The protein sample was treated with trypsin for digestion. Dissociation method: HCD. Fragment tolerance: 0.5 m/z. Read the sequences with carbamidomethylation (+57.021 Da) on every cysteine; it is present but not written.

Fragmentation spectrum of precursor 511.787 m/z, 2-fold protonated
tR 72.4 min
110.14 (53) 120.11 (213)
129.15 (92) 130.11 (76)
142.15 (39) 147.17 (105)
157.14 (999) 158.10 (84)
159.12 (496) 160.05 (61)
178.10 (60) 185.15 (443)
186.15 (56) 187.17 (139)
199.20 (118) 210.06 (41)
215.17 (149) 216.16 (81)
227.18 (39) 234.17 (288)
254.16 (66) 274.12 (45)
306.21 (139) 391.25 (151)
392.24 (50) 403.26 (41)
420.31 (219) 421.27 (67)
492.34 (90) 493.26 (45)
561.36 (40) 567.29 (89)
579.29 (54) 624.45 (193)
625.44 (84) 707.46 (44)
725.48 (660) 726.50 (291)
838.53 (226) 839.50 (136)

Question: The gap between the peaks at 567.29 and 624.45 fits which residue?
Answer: The match is glycine (G): gap 57.16, residue mass 57.02.

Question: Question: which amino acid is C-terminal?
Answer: Residue: lysine (K).

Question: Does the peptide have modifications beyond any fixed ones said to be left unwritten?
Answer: Nope.

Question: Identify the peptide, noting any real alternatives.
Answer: ALITGFWSK
Match confidence: 99%

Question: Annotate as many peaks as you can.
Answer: 120.11 = imm(F), 129.15 = y1-H2O, 147.17 = y1, 157.14 = a2, 159.12 = imm(W), 185.15 = b2, 234.17 = y2, 403.26 = y3-NH3, 420.31 = y3, 421.27 = y3 iso1, 567.29 = y4, 624.45 = y5, 625.44 = y5 iso1, 707.46 = y6-H2O, 725.48 = y6, 726.50 = y6 iso1, 838.53 = y7, 839.50 = y7 iso1

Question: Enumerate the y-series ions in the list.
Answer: y1, y2, y3, y4, y5, y6 and y7.

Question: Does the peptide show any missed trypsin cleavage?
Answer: Missed sites: 0.

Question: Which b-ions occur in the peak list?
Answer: b2.